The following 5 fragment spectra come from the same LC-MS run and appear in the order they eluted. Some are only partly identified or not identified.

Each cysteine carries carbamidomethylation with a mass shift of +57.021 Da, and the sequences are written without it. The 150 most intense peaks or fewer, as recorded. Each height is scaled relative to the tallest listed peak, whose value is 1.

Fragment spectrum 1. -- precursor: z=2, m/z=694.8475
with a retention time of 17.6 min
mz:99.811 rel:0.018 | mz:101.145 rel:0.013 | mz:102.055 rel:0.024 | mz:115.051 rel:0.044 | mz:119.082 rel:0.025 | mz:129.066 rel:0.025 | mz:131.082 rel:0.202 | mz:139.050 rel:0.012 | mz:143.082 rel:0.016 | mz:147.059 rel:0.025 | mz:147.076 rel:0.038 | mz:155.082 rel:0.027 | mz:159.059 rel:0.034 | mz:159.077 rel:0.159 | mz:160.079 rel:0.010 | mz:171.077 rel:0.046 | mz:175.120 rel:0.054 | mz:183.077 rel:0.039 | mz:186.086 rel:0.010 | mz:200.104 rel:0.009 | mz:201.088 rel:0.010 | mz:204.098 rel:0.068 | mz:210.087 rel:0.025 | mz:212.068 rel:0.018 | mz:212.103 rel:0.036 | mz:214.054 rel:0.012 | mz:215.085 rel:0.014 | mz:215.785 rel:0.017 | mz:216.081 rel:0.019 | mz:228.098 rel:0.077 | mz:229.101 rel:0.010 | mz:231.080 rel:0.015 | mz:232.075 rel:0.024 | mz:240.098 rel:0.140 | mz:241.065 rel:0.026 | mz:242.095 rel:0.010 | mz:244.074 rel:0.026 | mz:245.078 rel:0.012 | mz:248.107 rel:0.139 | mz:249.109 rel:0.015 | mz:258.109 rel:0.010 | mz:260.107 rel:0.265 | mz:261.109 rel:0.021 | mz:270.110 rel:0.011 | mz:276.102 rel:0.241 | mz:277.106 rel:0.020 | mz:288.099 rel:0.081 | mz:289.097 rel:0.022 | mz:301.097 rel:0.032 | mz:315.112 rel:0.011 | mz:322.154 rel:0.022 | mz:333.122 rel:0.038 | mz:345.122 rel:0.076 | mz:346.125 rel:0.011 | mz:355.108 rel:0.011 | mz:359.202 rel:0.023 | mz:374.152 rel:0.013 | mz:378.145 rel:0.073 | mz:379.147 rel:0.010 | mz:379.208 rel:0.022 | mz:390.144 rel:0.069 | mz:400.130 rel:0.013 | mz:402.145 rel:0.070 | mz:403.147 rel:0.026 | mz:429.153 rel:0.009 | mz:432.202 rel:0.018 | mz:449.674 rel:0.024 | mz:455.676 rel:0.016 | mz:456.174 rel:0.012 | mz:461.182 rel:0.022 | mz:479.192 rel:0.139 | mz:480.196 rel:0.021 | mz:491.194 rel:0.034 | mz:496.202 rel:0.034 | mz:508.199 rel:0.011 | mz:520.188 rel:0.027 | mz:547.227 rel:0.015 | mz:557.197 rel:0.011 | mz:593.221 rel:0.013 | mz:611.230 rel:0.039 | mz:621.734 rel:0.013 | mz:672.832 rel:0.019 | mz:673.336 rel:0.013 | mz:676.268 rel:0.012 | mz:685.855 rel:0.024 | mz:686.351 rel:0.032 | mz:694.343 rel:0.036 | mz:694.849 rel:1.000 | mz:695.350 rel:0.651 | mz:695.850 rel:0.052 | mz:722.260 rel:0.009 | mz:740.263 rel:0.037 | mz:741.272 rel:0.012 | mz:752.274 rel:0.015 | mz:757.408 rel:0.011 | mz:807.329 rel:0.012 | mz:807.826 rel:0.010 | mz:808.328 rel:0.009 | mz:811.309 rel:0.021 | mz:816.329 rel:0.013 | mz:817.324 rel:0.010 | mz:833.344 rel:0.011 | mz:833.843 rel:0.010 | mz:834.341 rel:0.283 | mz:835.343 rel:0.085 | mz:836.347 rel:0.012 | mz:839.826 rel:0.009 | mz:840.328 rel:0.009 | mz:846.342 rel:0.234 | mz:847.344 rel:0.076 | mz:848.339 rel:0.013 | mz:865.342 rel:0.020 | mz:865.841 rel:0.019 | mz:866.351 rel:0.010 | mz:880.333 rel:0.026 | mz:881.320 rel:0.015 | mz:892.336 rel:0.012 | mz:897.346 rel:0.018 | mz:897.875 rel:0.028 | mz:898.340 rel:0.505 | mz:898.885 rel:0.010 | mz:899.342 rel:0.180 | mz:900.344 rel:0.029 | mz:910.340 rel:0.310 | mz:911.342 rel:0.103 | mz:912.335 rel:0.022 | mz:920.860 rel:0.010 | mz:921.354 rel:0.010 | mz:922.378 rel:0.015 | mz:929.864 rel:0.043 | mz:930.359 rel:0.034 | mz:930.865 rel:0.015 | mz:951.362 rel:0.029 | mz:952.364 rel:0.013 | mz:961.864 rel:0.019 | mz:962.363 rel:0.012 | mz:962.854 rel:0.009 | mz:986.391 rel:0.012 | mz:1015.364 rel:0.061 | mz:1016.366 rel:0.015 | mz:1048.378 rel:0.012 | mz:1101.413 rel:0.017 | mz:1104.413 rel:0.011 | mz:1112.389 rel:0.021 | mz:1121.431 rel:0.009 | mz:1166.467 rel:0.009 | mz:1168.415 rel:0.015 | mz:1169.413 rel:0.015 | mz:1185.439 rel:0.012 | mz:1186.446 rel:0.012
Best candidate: AGATTTEGGAGRPSR
Estimated confidence: fairly high
Competing matches: -
PTMs: none
Explained intensity: 24%
Annotation:
mz,ion
694.849,parent²⁺
695.350,parent²⁺ iso1
175.120,y1
695.850,parent²⁺ iso2
129.066,b2
102.055,imm E
359.202,y3
379.208,y8²⁺
757.408,y8
200.104,b3

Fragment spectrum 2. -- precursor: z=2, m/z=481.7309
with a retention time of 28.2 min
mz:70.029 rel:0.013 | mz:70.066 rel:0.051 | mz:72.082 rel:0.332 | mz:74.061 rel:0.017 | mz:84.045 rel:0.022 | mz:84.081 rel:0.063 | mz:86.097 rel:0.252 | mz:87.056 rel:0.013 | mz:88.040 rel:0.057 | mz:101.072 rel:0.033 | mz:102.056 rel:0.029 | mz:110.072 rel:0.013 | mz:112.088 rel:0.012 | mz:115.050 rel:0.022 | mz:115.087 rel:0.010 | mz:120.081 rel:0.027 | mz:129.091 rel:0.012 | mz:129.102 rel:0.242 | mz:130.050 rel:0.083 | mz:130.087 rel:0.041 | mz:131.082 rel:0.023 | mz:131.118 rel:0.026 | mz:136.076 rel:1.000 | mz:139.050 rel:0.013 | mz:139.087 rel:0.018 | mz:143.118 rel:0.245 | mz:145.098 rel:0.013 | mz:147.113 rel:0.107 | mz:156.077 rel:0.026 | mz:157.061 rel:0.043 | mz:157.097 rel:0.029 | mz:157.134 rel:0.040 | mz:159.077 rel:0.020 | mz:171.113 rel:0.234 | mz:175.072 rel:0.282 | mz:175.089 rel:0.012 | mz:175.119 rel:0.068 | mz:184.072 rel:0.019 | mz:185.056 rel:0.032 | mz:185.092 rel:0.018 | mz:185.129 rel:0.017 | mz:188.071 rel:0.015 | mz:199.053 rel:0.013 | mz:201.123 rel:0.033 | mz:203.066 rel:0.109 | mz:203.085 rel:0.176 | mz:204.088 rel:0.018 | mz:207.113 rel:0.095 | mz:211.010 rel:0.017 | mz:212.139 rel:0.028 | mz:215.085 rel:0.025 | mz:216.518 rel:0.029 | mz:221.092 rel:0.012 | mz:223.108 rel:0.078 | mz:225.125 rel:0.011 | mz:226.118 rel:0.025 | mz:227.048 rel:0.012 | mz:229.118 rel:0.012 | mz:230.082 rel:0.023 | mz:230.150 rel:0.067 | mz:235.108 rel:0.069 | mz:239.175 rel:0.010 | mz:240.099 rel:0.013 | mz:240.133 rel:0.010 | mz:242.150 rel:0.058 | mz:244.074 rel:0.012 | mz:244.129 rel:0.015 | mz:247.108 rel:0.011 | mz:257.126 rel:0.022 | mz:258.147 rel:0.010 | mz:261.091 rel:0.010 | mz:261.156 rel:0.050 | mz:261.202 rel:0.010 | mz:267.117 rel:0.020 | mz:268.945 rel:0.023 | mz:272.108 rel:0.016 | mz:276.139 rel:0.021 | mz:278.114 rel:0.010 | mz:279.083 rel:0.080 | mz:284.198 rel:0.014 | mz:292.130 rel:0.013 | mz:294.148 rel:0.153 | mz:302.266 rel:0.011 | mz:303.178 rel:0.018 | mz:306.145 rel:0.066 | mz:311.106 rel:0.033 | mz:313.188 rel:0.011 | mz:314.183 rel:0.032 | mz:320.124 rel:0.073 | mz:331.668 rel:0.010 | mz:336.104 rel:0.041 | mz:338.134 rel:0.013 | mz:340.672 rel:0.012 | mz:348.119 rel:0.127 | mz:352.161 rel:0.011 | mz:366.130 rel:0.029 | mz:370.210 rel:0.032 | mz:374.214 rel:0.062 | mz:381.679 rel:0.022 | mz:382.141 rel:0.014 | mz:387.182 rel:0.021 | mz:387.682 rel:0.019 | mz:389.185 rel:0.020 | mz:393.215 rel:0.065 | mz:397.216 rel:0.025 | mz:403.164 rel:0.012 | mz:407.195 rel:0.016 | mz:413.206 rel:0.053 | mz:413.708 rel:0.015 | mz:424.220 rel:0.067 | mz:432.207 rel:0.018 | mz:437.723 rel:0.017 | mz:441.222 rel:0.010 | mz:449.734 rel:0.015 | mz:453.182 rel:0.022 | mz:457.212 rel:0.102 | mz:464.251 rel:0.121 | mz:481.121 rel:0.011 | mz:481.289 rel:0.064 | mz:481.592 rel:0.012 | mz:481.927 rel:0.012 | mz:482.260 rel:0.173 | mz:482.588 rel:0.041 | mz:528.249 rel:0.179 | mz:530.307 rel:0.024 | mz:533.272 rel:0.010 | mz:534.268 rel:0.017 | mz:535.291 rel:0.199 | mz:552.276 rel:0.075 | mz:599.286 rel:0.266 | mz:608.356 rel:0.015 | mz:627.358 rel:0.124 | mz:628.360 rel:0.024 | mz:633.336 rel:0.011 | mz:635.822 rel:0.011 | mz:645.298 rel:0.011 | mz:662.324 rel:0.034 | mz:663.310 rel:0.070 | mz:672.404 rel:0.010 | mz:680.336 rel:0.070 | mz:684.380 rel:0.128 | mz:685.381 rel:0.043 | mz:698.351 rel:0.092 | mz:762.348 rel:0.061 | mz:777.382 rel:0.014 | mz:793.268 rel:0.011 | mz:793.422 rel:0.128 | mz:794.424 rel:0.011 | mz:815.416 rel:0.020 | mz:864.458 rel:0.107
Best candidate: M[Oxidation]MGPGVAAGR
Estimated confidence: medium
Competing matches: MM[Oxidation]GPGVAAGR, very low
Annotation (best match):
mz,ion
72.082,imm V
684.380,y8
627.358,y7
279.083,b2
175.119,y1
374.214,y4
70.066,imm P
685.381,y8 iso1
336.104,b3
314.183,y7²⁺
215.085,b2-CH4SO
530.307,y6
628.360,y7 iso1
815.416,y9
303.178,y3
272.108,b3-CH4SO
449.734,parent-CH4SO²⁺
112.088,imm R-NH3
Likely co-fragmented peptide: VALQQYNK (2+, m/z 482.27): y1 147.113, b2 171.113, y2 261.156, b3 284.198, y3 424.220, y4 552.276, y5 680.336, y6 793.422, y7 864.458

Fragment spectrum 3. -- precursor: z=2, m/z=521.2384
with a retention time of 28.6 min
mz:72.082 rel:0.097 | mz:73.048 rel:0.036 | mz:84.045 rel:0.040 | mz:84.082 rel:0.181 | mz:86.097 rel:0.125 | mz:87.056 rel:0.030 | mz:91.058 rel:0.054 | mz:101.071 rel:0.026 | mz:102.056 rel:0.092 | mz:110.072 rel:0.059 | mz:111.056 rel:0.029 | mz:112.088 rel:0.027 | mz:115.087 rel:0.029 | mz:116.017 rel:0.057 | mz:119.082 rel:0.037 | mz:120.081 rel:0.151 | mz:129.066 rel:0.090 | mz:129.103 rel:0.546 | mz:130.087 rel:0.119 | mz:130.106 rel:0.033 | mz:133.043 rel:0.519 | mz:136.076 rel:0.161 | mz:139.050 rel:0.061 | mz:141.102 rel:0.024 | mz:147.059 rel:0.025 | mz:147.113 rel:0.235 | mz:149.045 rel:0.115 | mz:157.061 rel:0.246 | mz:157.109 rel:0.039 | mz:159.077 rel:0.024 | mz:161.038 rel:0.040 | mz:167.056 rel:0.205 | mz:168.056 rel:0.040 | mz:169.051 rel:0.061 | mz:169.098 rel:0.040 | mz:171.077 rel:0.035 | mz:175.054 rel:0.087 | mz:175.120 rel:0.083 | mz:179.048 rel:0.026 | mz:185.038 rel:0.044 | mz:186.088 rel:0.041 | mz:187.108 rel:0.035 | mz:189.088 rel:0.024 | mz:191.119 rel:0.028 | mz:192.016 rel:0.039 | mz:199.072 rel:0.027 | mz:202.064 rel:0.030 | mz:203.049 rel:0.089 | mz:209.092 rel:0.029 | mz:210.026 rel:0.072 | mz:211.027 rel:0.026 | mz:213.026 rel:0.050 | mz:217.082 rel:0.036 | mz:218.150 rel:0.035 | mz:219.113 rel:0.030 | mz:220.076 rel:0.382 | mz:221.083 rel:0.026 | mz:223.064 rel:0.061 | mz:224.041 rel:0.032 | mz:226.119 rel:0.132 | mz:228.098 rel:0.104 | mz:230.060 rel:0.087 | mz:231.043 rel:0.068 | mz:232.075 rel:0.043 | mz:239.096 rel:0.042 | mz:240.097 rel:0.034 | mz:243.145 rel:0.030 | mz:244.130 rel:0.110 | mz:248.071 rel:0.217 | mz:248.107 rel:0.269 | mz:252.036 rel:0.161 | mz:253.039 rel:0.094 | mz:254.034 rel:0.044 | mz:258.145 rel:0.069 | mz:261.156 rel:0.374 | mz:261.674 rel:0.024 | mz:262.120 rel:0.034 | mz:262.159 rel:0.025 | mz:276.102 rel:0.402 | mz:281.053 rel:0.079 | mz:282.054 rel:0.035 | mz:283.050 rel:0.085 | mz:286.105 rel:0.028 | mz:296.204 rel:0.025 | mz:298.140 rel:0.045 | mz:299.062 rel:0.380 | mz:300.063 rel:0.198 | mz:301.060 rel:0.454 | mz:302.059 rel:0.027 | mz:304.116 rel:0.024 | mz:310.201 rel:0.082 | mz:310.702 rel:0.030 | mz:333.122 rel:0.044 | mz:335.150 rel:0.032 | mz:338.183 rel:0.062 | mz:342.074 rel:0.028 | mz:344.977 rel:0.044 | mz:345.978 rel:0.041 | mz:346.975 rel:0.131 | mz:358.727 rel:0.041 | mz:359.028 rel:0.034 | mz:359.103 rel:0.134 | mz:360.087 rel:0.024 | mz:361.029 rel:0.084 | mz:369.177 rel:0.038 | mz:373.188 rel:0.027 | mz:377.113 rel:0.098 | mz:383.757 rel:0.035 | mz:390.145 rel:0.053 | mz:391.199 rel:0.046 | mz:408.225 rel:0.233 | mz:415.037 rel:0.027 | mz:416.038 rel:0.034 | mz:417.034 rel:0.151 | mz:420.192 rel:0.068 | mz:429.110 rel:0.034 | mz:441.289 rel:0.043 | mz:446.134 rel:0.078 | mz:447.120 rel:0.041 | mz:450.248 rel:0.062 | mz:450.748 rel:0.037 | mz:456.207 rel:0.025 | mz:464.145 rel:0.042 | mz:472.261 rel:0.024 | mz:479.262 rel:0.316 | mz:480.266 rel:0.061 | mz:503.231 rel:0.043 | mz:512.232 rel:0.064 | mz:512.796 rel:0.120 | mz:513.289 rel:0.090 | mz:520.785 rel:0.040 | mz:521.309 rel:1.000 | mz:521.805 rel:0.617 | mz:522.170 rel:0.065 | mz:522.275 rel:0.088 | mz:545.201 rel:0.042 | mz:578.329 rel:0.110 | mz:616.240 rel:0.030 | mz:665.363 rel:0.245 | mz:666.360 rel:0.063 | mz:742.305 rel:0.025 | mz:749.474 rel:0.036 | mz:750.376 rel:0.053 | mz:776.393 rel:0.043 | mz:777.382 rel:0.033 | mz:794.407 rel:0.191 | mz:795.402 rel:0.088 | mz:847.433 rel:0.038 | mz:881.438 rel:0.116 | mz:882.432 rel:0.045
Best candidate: CSESVAFNK
Estimated confidence: high
Competing matches: -
PTMs: only the fixed ones
Explained intensity: 37%
Annotation:
mz,ion
129.103,y1-H2O
133.043,a1
220.076,a2
261.156,y2
479.262,y4
665.363,y6
147.113,y1
408.225,y3
248.071,b2
794.407,y7
84.082,imm K-NH3
120.081,imm F
359.103,b3-H2O
130.087,y1-NH3
881.438,y8
578.329,y5
244.130,y2-NH3
377.113,b3
72.082,imm V
102.056,imm E
230.060,b2-H2O
446.134,b4-H2O
258.145,internal SVA
512.232,parent-H2O²⁺
666.360,y6 iso1
480.266,y4 iso1
391.199,y3-NH3
776.393,y7-H2O
464.145,b4
545.201,b5-H2O
84.045,imm E-H2O
130.106,y1-H2O iso1
777.382,y7-NH3
87.056,imm N
616.240,b6-H2O
243.145,y2-H2O
286.105,internal SES-H2O
262.159,y2 iso1
304.116,internal SES

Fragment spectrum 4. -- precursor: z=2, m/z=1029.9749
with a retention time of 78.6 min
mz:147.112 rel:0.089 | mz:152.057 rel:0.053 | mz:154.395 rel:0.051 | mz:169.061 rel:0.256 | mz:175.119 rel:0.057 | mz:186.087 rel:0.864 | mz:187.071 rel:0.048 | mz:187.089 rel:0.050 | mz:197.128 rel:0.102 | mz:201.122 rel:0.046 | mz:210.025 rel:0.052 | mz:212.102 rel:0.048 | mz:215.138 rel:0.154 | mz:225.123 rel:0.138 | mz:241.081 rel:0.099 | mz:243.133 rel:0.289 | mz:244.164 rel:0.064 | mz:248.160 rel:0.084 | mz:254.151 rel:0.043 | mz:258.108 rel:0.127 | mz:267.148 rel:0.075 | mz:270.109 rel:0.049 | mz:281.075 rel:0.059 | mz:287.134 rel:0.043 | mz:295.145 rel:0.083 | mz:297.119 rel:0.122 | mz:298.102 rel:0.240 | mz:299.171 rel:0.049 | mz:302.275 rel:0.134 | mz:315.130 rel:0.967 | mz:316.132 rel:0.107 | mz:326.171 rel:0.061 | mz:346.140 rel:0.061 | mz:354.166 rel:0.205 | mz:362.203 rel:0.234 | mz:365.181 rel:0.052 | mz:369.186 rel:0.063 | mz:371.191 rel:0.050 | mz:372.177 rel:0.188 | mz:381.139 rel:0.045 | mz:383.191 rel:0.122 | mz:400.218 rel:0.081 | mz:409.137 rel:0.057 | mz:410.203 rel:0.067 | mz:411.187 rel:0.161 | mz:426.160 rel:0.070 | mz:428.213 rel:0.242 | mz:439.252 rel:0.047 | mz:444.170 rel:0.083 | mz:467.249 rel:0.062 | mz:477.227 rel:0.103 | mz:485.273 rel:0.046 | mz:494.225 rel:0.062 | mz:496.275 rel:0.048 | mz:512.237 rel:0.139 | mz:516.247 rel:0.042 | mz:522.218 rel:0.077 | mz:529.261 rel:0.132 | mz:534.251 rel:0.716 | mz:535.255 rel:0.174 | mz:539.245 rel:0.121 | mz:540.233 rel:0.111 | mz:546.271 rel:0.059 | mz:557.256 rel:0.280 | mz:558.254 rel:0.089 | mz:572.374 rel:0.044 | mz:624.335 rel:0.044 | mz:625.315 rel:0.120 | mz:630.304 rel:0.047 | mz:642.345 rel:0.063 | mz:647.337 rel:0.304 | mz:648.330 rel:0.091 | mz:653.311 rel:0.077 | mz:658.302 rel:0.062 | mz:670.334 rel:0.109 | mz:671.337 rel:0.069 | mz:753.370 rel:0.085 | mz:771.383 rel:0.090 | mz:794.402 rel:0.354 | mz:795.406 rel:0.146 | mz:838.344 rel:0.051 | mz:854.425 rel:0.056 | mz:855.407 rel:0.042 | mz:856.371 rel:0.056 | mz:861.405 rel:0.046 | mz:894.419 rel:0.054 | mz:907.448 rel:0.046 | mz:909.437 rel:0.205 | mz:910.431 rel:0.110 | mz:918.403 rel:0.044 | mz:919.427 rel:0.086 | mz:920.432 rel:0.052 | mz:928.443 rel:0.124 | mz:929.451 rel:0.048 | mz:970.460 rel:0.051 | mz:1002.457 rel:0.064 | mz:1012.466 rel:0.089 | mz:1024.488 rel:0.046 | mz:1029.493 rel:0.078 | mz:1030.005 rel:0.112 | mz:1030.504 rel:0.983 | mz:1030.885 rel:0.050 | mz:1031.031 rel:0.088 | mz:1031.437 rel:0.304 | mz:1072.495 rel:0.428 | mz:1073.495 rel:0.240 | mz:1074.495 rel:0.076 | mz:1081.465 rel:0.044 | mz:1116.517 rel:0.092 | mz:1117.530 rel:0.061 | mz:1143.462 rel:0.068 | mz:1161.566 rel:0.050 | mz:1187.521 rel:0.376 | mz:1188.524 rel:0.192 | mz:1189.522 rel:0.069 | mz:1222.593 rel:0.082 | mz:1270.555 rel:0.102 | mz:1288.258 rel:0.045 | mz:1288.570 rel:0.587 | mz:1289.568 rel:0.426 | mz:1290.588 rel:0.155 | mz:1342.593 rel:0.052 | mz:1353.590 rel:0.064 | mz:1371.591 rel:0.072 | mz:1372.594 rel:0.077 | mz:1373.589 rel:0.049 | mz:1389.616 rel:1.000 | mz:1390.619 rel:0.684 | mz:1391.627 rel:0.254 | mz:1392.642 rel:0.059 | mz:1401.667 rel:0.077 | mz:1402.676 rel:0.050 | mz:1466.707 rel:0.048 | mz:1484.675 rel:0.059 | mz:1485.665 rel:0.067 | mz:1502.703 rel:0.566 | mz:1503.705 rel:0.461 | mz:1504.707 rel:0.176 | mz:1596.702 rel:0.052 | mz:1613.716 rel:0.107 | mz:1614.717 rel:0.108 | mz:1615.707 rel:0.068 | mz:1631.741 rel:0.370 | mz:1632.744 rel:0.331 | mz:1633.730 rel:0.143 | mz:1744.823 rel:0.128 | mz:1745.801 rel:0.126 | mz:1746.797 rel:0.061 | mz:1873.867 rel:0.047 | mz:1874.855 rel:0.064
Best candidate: GQELELTTDYDFLGDNTK
Estimated confidence: high
Competing matches: -
PTMs: none
Explained intensity: 68%
Annotation:
mz,ion
1389.616,y12
315.130,b3
186.087,b2
534.251,y5
1390.619,y12 iso1
1288.570,y11
1502.703,y13
1503.705,y13 iso1
1072.495,y9
1289.568,y11 iso1
1187.521,y10
1631.741,y14
794.402,y7
1632.744,y14 iso1
647.337,y6
243.133,internal EL
557.256,b5
169.061,b2-NH3
1391.627,y12 iso2
428.213,b4
1073.495,y9 iso1
298.102,b3-NH3
362.203,y3
909.437,y8
354.166,internal ELE-H2O
1188.524,y10 iso1
372.177,internal ELE
1504.707,y13 iso2
535.255,y5 iso1
411.187,b4-NH3
215.138,internal LT
795.406,y7 iso1
225.123,internal EL-H2O
529.261,a5
1744.823,y15
258.108,internal QE
297.119,b3-H2O
539.245,b5-H2O
540.233,b5-NH3
670.334,b6
316.132,b3 iso1
477.227,y4
1270.555,y11-H2O
197.128,internal LT-H2O
771.383,b7
147.112,y1
753.370,b7-H2O
248.160,y2
400.218,a4
1372.594,y12-NH3
653.311,b6-NH3
1074.495,y9 iso2
1189.522,y10 iso2
671.337,b6 iso1
1485.665,y13-NH3
410.203,b4-H2O
1874.855,y16 iso1
642.345,a6
1392.642,y12 iso3
854.425,b8-H2O
371.191,internal QEL
187.089,b2 iso1
1373.589,y12-NH3 iso1
1873.867,y16
630.304,y6-NH3
287.134,a3
855.407,b8-NH3

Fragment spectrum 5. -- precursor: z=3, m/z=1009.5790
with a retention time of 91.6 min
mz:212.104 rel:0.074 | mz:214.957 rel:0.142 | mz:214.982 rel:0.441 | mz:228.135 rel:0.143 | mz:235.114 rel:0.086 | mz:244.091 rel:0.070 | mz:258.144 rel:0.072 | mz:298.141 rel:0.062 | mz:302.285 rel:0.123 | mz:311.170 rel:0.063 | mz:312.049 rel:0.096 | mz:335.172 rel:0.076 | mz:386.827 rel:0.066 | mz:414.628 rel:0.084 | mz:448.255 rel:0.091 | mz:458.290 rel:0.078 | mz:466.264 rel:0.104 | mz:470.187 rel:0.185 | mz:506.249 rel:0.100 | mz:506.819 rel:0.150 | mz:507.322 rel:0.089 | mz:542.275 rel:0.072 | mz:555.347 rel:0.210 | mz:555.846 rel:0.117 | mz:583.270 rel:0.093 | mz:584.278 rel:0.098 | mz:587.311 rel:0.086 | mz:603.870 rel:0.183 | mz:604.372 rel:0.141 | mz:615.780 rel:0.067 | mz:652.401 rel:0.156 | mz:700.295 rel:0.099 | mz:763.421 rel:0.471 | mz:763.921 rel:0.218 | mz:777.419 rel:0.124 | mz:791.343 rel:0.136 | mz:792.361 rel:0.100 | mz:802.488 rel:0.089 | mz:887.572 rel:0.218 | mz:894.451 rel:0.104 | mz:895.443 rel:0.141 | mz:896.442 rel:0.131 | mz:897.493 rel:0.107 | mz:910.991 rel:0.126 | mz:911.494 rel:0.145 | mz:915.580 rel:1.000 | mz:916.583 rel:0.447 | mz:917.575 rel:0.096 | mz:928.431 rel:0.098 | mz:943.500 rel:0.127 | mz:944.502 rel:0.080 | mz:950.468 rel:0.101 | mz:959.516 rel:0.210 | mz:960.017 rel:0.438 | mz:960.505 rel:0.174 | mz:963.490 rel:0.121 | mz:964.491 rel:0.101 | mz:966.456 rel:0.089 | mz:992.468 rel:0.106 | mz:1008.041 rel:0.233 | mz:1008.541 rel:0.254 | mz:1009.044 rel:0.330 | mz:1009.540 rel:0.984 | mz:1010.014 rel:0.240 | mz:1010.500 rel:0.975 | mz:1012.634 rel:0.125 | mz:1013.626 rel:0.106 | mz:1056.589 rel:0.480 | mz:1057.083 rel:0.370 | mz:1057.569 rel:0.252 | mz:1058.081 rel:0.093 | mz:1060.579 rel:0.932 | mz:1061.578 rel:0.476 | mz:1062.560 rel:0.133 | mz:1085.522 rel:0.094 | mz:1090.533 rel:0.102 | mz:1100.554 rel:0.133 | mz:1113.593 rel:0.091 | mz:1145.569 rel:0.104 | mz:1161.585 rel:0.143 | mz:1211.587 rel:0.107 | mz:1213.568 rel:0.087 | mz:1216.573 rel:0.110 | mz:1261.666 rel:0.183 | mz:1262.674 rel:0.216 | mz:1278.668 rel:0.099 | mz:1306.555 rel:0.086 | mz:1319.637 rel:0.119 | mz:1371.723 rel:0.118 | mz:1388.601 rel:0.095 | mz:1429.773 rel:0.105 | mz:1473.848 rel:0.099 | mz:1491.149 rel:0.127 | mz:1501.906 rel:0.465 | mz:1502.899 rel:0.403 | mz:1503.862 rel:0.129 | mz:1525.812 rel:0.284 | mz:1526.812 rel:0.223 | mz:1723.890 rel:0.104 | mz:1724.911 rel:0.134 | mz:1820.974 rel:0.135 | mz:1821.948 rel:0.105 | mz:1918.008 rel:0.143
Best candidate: AGRPPLPILPPPPPTPGPTLPSVFAPSLSR
Estimated confidence: fairly high
Competing matches: -
PTMs: none
Explained intensity: 44%
Annotation:
mz,ion
915.580,b9
1060.579,y10
1056.589,y21²⁺
1061.578,y10 iso1
763.421,y15²⁺
1501.906,b15
916.583,b9 iso1
960.017,y19²⁺ iso1
1502.899,b15 iso1
1057.083,y21²⁺ iso1
1525.812,y15
1526.812,y15 iso1
763.921,y15²⁺ iso1
555.347,b11²⁺
959.516,y19²⁺
603.870,b12²⁺
652.401,b13²⁺
506.819,b10²⁺
911.494,y18²⁺ iso1
1918.008,y19
604.372,b12²⁺ iso1
1820.974,y18
910.991,y18²⁺
1012.634,b10
777.419,y7
555.846,b11²⁺ iso1
466.264,internal PGPTL
507.322,b10²⁺ iso1
802.488,b8
458.290,b9²⁺

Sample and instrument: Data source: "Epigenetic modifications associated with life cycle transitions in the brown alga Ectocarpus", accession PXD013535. Organism: Ectocarpus siliculosus. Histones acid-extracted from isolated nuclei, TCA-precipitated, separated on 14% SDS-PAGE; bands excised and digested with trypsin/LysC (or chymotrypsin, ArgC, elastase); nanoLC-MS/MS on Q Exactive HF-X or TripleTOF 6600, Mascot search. Recorded for this sample: strain: Ec32; material: histones from isolated nuclei; extract: acid-extracted histones, SDS-PAGE gel band, protease digest. Protease used: trypsin. Mass spectrometer Q Exactive HF-X, fragmentation HCD.